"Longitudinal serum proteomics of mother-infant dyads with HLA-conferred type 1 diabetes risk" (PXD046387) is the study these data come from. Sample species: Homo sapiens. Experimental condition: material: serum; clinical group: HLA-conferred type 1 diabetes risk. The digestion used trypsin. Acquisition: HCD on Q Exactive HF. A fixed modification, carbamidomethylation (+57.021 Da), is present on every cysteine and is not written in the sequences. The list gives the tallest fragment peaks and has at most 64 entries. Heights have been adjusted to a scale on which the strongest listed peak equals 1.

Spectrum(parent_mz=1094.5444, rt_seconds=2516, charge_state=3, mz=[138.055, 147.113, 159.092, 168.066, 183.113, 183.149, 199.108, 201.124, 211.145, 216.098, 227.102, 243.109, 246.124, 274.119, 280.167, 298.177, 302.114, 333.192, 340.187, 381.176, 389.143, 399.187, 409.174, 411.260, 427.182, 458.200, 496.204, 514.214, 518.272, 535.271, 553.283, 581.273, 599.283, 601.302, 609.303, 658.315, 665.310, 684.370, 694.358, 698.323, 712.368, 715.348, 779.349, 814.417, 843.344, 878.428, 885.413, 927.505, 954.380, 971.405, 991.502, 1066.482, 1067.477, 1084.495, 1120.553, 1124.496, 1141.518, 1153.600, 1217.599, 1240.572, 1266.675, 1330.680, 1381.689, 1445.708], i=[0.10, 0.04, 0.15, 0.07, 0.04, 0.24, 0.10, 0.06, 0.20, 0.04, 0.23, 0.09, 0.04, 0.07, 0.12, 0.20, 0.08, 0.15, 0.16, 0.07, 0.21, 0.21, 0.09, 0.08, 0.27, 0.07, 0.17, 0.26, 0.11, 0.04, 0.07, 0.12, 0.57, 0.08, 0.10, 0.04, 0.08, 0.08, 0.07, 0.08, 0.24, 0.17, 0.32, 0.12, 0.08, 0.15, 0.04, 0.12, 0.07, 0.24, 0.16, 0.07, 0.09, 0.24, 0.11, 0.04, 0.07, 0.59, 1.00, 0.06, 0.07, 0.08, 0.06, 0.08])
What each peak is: y1 = 147.113, y2 = 333.192, y4 = 518.272, y5 = 665.310, y6 = 779.349, y8 = 991.502, y9 = 1120.553, y10 = 1217.599, y10++ = 609.303, y11 = 1330.680, y12 = 1445.708, b4 = 427.182, b5 = 514.214, b8 = 843.344, b9 = 971.405, b10 = 1084.495, b11 = 1141.518, b12 = 1240.572, y6-CH4SO = 715.348, y7-CH4SO = 814.417, y8-CH4SO = 927.505, y10-CH4SO = 1153.600, b4-H2O = 409.174, b5-H2O = 496.204, b9-NH3 = 954.380, b10-H2O = 1066.482, a4 = 399.187, internal SL-H2O = 183.113, internal LP-CO = 183.149, internal PE-CO = 199.108, internal SL = 201.124, internal LP = 211.145, internal SQ = 216.098, internal PE = 227.102, internal QN = 243.109, internal SW-CO = 246.124, internal SW = 274.119, internal PLS-H2O = 280.167, internal PLS = 298.177, internal WD = 302.114, internal IPE = 340.187, internal SWD = 389.143, internal LPLS = 411.260, internal SQNQ = 458.200, internal PLSWD = 599.283, internal PLSWDI = 712.368, immonium W = 159.092
Potential peptides:
#1 (pyro)-QDSLSSQNQLGVLPLSWDIPELVNM(ox)GQWK (confidence 0.99)
Elemental formula: C146H225N37O47S; Precursor error: +1.2 ppm; Cleavages seen: 17 of 28; From protein: Complement C3 (C3, P01024); Location: 177-205; Species: Homo sapiens